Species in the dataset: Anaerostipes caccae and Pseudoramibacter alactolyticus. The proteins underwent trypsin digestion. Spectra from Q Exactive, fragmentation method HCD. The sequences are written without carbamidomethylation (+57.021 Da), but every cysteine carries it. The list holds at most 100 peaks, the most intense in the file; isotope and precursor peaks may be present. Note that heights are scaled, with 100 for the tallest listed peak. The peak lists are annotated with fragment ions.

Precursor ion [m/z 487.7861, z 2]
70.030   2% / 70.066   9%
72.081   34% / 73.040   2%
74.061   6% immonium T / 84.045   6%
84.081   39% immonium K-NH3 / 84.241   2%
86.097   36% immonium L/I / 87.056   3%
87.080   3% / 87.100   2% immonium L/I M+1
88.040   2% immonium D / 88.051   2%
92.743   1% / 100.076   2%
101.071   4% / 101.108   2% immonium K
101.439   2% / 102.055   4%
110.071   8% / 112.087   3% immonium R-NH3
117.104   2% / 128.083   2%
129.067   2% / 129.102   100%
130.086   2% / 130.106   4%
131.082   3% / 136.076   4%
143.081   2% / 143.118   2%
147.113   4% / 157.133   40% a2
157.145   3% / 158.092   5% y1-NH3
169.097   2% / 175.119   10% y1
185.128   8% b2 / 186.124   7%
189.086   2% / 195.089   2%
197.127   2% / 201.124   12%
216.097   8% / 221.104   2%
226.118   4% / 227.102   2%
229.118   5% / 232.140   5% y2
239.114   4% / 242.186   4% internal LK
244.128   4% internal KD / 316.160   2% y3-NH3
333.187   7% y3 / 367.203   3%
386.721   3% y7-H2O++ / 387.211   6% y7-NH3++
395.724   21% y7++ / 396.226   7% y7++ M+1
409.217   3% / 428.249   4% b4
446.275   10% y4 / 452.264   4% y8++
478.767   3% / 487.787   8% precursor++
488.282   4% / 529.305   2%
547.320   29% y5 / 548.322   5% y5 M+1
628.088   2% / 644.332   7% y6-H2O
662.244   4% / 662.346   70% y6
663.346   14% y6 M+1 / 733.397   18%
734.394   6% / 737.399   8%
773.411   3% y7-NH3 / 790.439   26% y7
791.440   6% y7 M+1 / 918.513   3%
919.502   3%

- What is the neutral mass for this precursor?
  973.558 Da, which is the difference m/z − 1.00728 multiplied by 2.

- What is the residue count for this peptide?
  It contains 9 residues.

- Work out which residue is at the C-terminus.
  Residue: arginine (R).

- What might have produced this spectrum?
  1. ALKDTLTGR, almost certain, 99%

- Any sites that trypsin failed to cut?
  1 missed: after K3.

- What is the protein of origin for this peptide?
  Glutamine--fructose-6-phosphate aminotransferase [isomerizing] (glmS, E6MEZ2, Pseudoramibacter alactolyticus), residues 262 to 270.